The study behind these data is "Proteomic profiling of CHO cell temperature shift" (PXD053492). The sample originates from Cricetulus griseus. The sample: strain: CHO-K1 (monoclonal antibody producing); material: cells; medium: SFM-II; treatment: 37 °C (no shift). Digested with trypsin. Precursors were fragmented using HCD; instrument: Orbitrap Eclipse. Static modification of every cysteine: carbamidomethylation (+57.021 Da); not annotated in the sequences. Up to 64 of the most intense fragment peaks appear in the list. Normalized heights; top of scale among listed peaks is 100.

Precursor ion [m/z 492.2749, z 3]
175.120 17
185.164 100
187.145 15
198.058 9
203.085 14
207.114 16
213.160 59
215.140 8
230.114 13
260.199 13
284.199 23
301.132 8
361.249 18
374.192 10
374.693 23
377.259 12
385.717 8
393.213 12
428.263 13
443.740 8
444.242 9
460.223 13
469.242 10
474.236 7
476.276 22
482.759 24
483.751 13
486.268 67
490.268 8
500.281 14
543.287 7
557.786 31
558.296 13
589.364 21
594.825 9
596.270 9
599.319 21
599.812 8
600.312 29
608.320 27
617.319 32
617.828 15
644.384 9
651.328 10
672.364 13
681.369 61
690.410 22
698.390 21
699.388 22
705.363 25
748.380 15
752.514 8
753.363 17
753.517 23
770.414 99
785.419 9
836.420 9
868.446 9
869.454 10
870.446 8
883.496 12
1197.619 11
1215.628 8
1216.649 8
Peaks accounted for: y2 260.199; y3 361.249; y4 476.276; y5 589.364; y6 690.410; y10++ 617.319; y11++ 681.369; b6 785.419; b6++ 393.213; b7++ 443.740; b8++ 500.281; b9++ 557.786; b10 1215.628; b10++ 608.320; y11-H2O++ 672.364; b7-H2O 868.446; b7-NH3 869.454; b10-H2O 1197.619; b10-H2O++ 599.319; b10-NH3++ 599.812; precursor-H2O+++ 486.268
Best candidate: LKREEETLDTIK
Estimated probability: 0.99
Modifications: none
Formula: C63H111N17O23
Monoisotopic mass: 1473.8039 Da
Precursor mass error: -0.7 ppm
Bond coverage: 7 of 11
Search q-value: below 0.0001
Neutral mass: 1473.803 Da
Residues whose order the peaks leave open: R3-E6, I11-K12